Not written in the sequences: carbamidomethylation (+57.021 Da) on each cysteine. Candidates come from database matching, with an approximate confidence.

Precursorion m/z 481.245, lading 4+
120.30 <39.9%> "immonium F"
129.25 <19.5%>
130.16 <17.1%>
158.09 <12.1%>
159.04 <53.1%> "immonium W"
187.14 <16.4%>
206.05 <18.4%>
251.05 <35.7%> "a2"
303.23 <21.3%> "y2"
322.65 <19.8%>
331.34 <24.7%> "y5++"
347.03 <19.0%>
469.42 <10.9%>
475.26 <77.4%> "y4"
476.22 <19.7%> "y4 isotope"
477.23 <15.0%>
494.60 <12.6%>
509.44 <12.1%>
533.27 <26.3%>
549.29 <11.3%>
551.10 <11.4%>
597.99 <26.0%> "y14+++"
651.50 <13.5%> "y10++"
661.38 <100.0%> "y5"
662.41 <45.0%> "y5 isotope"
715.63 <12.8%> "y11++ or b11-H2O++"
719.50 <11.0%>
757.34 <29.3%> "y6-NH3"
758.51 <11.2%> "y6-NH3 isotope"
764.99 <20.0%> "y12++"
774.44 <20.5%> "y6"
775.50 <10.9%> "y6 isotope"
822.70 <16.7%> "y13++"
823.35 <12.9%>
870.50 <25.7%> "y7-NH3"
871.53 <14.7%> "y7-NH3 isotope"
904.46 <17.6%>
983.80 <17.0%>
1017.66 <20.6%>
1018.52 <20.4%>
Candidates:
1. MFDVQREELIWGDRK, 0.99
Bond coverage: 8 of 14
Neutral mass: 1920.951 Da
Order not shown by the fragments: V4-Q5, R6-L9, G12-D13, R14-K15

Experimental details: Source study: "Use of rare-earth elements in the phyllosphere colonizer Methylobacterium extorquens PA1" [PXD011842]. The sample was taken from Methylorubrum extorquens PA1. Proteins were digested with trypsin. These are HCD spectra acquired on Orbitrap Fusion. Expect fragment mass errors of up to 0.5 m/z.